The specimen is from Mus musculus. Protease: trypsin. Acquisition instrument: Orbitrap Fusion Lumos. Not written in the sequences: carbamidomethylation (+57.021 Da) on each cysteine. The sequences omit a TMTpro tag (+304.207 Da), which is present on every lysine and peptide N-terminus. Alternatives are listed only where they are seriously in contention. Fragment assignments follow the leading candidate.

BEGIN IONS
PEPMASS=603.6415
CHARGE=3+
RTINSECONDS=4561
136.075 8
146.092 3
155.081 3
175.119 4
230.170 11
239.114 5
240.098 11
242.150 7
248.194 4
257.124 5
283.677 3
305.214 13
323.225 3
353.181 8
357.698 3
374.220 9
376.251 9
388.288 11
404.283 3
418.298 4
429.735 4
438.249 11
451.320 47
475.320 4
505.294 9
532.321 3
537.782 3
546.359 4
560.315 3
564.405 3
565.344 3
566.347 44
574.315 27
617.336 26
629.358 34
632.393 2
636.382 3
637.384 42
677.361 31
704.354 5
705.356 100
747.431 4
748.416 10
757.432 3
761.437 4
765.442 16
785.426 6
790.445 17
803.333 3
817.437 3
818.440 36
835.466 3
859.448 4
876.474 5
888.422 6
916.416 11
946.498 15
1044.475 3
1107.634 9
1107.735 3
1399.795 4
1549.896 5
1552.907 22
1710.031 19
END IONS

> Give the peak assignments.
242.150: LQ internal; 257.124: QQ internal; 283.677: y2^2; 305.214: intact tag; 374.220: y4-H2O^2; 376.251: b1; 438.249: y5-H2O^2; 451.320: y1; 505.294: b2; 560.315: y7-H2O^2; 566.347: y2; 574.315: b3-H3PO4; 637.384: y3; 705.356: b4-H3PO4; 747.431: y4-H2O; 748.416: y4-NH3; 765.442: y4; 803.333: b4; 818.440: b5-H3PO4; 876.474: y5-NH3; 888.422: a5; 916.416: b5; 946.498: b6-H3PO4; 1044.475: b6

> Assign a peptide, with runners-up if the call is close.
AES(ph)MLQQADK
Reliability: 0.99

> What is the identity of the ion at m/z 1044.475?
m/z 1044.475 = b6; the first 6 residues (AESMLQ), charge 1+.

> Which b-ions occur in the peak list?
b1, b2, b4, b5 and b6.

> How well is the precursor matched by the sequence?
Compared with the calculated m/z (603.6418), the error amounts to -0.5 ppm.